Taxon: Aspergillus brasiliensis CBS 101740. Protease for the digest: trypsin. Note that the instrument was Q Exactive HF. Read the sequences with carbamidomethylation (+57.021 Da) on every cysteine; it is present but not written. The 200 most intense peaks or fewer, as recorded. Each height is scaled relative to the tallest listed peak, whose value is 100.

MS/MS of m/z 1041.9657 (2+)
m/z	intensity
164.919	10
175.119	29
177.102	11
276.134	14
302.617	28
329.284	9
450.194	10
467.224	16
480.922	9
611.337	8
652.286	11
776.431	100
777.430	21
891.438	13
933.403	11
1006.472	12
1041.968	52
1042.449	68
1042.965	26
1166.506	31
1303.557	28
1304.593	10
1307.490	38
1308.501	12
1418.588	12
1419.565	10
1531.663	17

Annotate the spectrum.
y1 at 175.12; y3 at 467.22; y6 at 776.43; y7 at 891.44; y8 at 1006.47; y9 at 1166.51; y10 at 1303.56; y10^2 at 652.29; y11 at 1418.59; y12 at 1531.66; b3 at 276.13; b11 at 1307.49; y3-NH3 at 450.19; y6 M+1 at 777.43; b11 M+1 at 1308.50

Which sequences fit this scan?
AFGFELDHCDDPIVYER
Match confidence: almost certain, 99%
Close rivals: none

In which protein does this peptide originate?
Catalase (ASPBRDRAFT_130627, A0A1L9UD77), residues 488 to 504.

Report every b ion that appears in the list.
b3 and b11.

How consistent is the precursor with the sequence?
That is an error of +0.7 ppm, since the calculated m/z is 1041.9649.